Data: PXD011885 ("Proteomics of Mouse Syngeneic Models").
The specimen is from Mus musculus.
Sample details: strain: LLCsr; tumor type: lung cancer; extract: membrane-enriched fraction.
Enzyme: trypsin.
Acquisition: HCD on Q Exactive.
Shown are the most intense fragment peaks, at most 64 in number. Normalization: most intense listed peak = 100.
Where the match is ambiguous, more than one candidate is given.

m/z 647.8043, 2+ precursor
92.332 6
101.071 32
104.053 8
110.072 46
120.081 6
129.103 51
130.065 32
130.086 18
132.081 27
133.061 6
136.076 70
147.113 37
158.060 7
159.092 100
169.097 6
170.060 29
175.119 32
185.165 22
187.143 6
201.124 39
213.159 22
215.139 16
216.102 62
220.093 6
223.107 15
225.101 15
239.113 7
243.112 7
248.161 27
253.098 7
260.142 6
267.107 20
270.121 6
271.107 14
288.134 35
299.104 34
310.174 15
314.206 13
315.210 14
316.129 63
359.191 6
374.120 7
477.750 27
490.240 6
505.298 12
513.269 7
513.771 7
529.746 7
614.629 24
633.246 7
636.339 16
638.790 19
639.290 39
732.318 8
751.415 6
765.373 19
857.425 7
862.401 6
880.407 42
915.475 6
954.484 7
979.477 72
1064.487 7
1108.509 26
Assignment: WEVDEMKETK [confident]
Mods: none; Calculated mass: 1293.5911 Da; Intensity explained: 40%; Cleavages seen: 6 of 9; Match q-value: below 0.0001; Taxon: Mus musculus
Peak annotations:
m/z 147.11: y1+
m/z 248.16: y2+
m/z 505.30: y4+
m/z 636.34: y5+
m/z 880.41: y7+
m/z 979.48: y8+
m/z 490.24: y8++
m/z 316.13: b2+
m/z 129.10: y1-H2O+
m/z 130.09: y1-NH3+
m/z 359.19: y3-H2O+
m/z 862.40: y7-H2O+
m/z 288.13: a2+
m/z 639.29: precursor-NH3++
m/z 260.14: internal-MK
m/z 104.05: immonium M
m/z 159.09: immonium W